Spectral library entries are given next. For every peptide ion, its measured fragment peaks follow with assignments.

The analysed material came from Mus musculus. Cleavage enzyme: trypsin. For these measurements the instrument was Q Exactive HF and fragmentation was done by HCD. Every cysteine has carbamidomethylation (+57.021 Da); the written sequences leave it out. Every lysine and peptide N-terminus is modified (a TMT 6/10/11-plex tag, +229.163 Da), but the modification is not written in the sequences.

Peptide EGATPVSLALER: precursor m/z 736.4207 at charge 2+
peak 120.0812 / 0.06
peak 120.2293 / 0.03
peak 136.0759 / 0.12
peak 158.0926 / 0.06 y1-NH3
peak 168.4531 / 0.03
peak 169.1341 / 0.03
peak 173.1500 / 0.06
peak 175.1190 / 0.35 y1
peak 175.1563 / 0.03
peak 175.8869 / 0.03
peak 178.0359 / 0.04
peak 186.1531 / 0.06
peak 188.1600 / 0.13
peak 197.1290 / 0.04
peak 201.1236 / 0.03
peak 203.3443 / 0.03
peak 226.1186 / 0.04
peak 227.6922 / 0.03
peak 230.0486 / 0.03
peak 230.1705 / 1.00 tag ion
peak 230.1766 / 0.07
peak 248.1808 / 0.24
peak 266.1498 / 0.06 internal PVS-H2O
peak 284.1606 / 0.04 internal PVS
peak 301.2433 / 0.05
peak 301.4249 / 0.48
peak 304.1619 / 0.06 y2
peak 319.3902 / 0.04
peak 329.2385 / 0.06
peak 331.2177 / 0.06 a1
peak 343.9669 / 0.03
peak 349.2437 / 0.12
peak 359.2130 / 0.12 b1
peak 376.2760 / 0.06
peak 377.2389 / 0.12
peak 459.2764 / 0.03 a3
peak 468.2822 / 0.03 internal PVSLA
peak 487.2721 / 0.07 b3
peak 499.3436 / 0.04
peak 556.3669 / 0.05
peak 560.3242 / 0.03 a4
peak 570.3104 / 0.06 b4-H2O
peak 588.3197 / 0.35 b4
peak 634.2763 / 0.05
peak 675.4407 / 0.04
peak 688.4007 / 0.03 y6
peak 724.2790 / 0.03
peak 727.0964 / 0.09
peak 727.1310 / 0.06
peak 784.4414 / 0.11 b6
peak 813.3785 / 0.03
peak 853.4622 / 0.05 b7-H2O
peak 871.4720 / 0.11 b7
peak 884.5203 / 0.12 y8
peak 950.4097 / 0.04
peak 965.1063 / 0.04
peak 1041.7778 / 0.03
peak 1055.5966 / 0.03 b9
peak 1113.6234 / 0.12 y11
peak 1205.6851 / 0.03
peak 1313.7023 / 0.06
peak 1314.7014 / 0.06
peak 1316.7081 / 0.04
peak 1317.7169 / 0.06
Reliability: near certain

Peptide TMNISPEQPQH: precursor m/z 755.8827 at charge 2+
peak 134.9935 / 0.02
peak 156.0769 / 1.00 y1
peak 157.0973 / 0.01 internal SP-CO
peak 173.1497 / 0.03
peak 175.1192 / 0.04
peak 176.1598 / 0.03
peak 185.0923 / 0.03 internal SP
peak 186.1531 / 0.03
peak 188.1598 / 0.05
peak 198.1239 / 0.08 internal QP-CO
peak 199.1078 / 0.06 internal PE-CO
peak 208.1083 / 0.04
peak 209.0921 / 0.06 internal PE-H2O
peak 221.1035 / 0.02
peak 226.1187 / 0.19 internal QP
peak 227.1027 / 0.13 internal PE
peak 230.1704 / 0.33 tag ion
peak 230.1767 / 0.03
peak 244.1292 / 0.08
peak 247.1971 / 0.03
peak 248.1143 / 0.04
peak 248.1808 / 0.26
peak 248.1872 / 0.02
peak 249.0982 / 0.10
peak 266.1246 / 0.06 y2-H2O
peak 267.1088 / 0.17 y2-NH3
peak 284.1351 / 0.04 y2
peak 287.1914 / 0.05
peak 294.1195 / 0.03
peak 301.4240 / 0.07
peak 303.2223 / 0.09 a1
peak 306.1686 / 0.02
peak 314.1342 / 0.02 internal SPE
peak 330.2332 / 0.17
peak 331.2175 / 0.15 b1
peak 337.1509 / 0.02 internal PEQ-H2O
peak 346.1509 / 0.06
peak 350.1946 / 0.03
peak 355.1609 / 0.13 internal PEQ
peak 364.1611 / 0.03 y3-NH3
peak 376.2756 / 0.08
peak 381.1882 / 0.13 y3
peak 382.1673 / 0.03
peak 425.2343 / 0.05
peak 426.2001 / 0.04
peak 434.2641 / 0.04 a2
peak 442.1938 / 0.01 internal SPEQ
peak 462.2582 / 0.16 b2
peak 492.2201 / 0.03 y4-NH3
peak 548.3071 / 0.09 a3
peak 576.3016 / 0.59 b3
peak 661.3911 / 0.21 a4
peak 689.3857 / 0.32 b4
peak 724.0193 / 0.02
peak 748.4219 / 0.07 a5
peak 758.4081 / 0.09 b5-H2O
peak 776.4183 / 0.36 b5
peak 965.5518 / 0.02
peak 966.5549 / 0.04
peak 974.5182 / 0.07 a7
peak 1002.5132 / 0.13 b7
peak 1019.5391 / 0.03
peak 1102.5768 / 0.02 a8
peak 1130.5728 / 0.05 b8
Reliability: near certain

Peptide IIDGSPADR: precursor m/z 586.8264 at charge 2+
peak 120.0813 / 0.02
peak 134.9934 / 0.03
peak 136.0758 / 0.02
peak 141.1023 / 0.05 internal PA-CO
peak 158.0562 / 0.02
peak 158.0925 / 0.11 y1-NH3
peak 169.0973 / 0.06 internal PA
peak 171.0765 / 0.02
peak 173.1497 / 0.03
peak 175.1192 / 0.74 y1
peak 175.1568 / 0.02
peak 176.1600 / 0.03
peak 186.1530 / 0.05
peak 188.1599 / 0.09
peak 212.1031 / 0.03
peak 221.0955 / 0.06
peak 229.1188 / 0.02 internal ID
peak 230.1138 / 0.05
peak 230.1705 / 1.00 tag ion
peak 230.1767 / 0.09
peak 246.1655 / 0.02
peak 248.1809 / 0.51
peak 248.1878 / 0.03
peak 248.9397 / 0.02
peak 255.1086 / 0.02
peak 273.1197 / 0.07 y2-NH3
peak 273.2122 / 0.05
peak 284.1241 / 0.13 internal PAD
peak 290.1457 / 0.02 y2
peak 301.1506 / 0.05
peak 301.2072 / 0.11
peak 301.4282 / 0.11
peak 315.2588 / 0.17 a1
peak 339.0385 / 0.03
peak 343.2537 / 0.21 b1
peak 350.1943 / 0.06
peak 376.2758 / 0.07
peak 382.1667 / 0.06
peak 398.2035 / 0.06
peak 441.1674 / 0.06
peak 441.2094 / 0.21 y4-NH3
peak 456.3381 / 0.10 b2
peak 458.2357 / 0.09 y4
peak 512.3041 / 0.06
peak 569.2135 / 0.02
peak 571.3658 / 0.22 b3
peak 572.2786 / 0.03
peak 584.2780 / 0.05 y6-H2O
peak 602.2894 / 0.55 y6
peak 614.3466 / 0.02
peak 628.3875 / 0.13 b4
peak 674.3558 / 0.02
peak 687.4241 / 0.12 a5
peak 697.4076 / 0.08 b5-H2O
peak 715.4196 / 0.16 b5
peak 717.3152 / 0.05 y7
peak 725.8760 / 0.02
peak 830.3996 / 0.09 y8
peak 883.5083 / 0.02 b7
peak 943.4830 / 0.06
peak 1014.5192 / 0.07
peak 1015.5240 / 0.11
peak 1017.5285 / 0.04
peak 1018.5243 / 0.07
Reliability: near certain